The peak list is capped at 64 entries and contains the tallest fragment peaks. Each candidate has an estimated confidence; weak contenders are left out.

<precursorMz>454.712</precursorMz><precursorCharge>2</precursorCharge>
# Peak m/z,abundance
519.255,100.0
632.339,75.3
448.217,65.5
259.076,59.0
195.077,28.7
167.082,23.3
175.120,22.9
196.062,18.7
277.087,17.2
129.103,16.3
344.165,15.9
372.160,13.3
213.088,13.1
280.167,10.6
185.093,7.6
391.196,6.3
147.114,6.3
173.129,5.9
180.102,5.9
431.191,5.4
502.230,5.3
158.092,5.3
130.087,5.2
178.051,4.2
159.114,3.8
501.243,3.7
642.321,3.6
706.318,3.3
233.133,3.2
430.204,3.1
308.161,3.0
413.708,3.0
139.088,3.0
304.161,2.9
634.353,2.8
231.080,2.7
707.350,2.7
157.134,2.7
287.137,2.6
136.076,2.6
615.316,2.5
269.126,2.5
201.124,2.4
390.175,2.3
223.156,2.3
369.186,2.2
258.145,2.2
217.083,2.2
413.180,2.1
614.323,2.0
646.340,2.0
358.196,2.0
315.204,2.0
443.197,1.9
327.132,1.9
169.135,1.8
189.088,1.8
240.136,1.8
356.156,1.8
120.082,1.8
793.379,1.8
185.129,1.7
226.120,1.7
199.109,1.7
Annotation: [(157.134, "int IA-CO"), (158.092, "y1-NH3"), (175.120, "y1"), (185.129, "int IA"), (189.088, "int SE-CO"), (213.088, "b2-CH4SO"), (217.083, "int SE"), (259.076, "b2-H2O"), (277.087, "b2"), (287.137, "y2-NH3"), (304.161, "y2"), (308.161, "y6-NH3^2+"), (372.160, "b3-H2O"), (390.175, "b3"), (391.196, "y3"), (430.204, "y4-H2O"), (431.191, "y4-NH3"), (443.197, "b4-H2O"), (448.217, "y4"), (501.243, "y5-H2O"), (502.230, "y5-NH3"), (519.255, "y5"), (614.323, "y6-H2O"), (615.316, "y6-NH3"), (632.339, "y6")]
Shortlist:
- EM(ox)IAGSER (confidence 0.99)
Intensity explained: 66%
Bond coverage: 6 of 7
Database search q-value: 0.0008

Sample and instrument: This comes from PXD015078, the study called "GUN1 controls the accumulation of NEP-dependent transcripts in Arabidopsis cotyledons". organism=Arabidopsis thaliana. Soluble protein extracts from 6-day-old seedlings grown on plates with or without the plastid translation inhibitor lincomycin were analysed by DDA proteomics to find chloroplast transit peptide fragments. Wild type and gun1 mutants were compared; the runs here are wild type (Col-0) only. Sample details: strain: Col-0; genotype: wild type; material: seedlings (cotyledons); treatment: lincomycin; time: 6 days after sowing; extract: soluble protein fraction. Protein digestion was performed with trypsin. Data acquired on Q Exactive.